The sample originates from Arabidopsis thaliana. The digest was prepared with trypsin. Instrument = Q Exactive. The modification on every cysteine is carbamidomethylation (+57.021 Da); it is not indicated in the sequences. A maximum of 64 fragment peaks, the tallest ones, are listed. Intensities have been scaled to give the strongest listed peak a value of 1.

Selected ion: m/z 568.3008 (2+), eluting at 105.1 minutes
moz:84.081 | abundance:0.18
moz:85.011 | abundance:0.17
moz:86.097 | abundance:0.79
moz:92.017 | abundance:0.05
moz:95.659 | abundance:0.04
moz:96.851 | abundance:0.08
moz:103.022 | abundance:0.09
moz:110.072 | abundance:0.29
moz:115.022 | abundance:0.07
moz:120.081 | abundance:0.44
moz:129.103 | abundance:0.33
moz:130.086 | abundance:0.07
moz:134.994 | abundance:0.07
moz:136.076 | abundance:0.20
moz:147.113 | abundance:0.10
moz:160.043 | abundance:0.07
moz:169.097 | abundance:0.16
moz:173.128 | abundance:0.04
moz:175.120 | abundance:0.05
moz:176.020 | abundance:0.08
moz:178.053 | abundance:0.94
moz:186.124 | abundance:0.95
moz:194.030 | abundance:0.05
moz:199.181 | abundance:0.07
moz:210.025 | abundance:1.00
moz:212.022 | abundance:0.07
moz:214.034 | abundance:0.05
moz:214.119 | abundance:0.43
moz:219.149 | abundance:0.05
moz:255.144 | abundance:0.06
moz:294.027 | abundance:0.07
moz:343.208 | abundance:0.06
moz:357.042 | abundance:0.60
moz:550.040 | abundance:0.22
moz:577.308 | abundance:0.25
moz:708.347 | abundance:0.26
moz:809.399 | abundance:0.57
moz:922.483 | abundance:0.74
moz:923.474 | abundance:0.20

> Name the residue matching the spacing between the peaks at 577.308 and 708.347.
The gap amounts to 131.039; the matching residue is methionine (M) at residue mass 131.040.

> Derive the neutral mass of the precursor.
Result 1134.587 Da; calc: (m/z − 1.00728) × 2.

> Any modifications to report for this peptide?
No modifications to list.

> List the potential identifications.
NVLTMSFAPR
Reliability: 99%

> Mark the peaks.
175.12 (y1), 343.21 (y3), 577.31 (y5), 708.35 (y6), 809.40 (y7), 922.48 (y8), 214.12 (b2), 255.14 (y2-NH3), 186.12 (a2), 169.10 (int(AP)), 86.10 (imm L/I), 120.08 (imm F)

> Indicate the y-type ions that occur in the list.
y1, y3, y5, y6, y7 and y8.

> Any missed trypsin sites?
No missed cleavages.